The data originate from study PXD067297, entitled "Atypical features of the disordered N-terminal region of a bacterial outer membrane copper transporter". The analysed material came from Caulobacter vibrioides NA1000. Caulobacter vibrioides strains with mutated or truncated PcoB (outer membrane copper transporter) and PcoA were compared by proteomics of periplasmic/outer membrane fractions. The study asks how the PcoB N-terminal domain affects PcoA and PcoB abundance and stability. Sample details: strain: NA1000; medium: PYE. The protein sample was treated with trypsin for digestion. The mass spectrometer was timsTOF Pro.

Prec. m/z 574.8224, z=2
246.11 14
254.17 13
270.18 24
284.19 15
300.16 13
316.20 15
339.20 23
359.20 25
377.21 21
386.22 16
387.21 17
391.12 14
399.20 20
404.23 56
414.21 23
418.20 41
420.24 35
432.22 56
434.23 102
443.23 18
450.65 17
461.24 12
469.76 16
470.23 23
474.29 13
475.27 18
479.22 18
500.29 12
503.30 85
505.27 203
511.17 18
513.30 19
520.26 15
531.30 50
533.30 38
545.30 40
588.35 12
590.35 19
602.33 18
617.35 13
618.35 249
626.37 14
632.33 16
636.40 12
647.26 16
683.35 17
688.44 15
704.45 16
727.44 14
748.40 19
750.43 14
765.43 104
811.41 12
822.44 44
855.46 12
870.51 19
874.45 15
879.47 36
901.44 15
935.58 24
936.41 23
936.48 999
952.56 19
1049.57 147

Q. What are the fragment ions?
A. {"270.18": "b3", "359.20": "y3-18", "377.21": "y3", "434.23": "y4", "505.27": "y5", "531.30": "b6", "618.35": "y6", "626.37": "b7-18", "748.40": "y7-17", "765.43": "y7", "822.44": "y8", "855.46": "b10-18", "879.47": "y9", "936.48": "y10", "1049.57": "y11"}

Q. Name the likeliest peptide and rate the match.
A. VLGGGFIAGTTR
Reliability: confident

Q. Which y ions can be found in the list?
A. y3, y4, y5, y6, y7, y8, y9, y10 and y11.

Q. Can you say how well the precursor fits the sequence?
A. Taking 574.8248 as the calculated m/z, the error equals -4.1 ppm.

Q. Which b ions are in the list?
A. b3 and b6.

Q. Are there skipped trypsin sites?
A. Count: 0.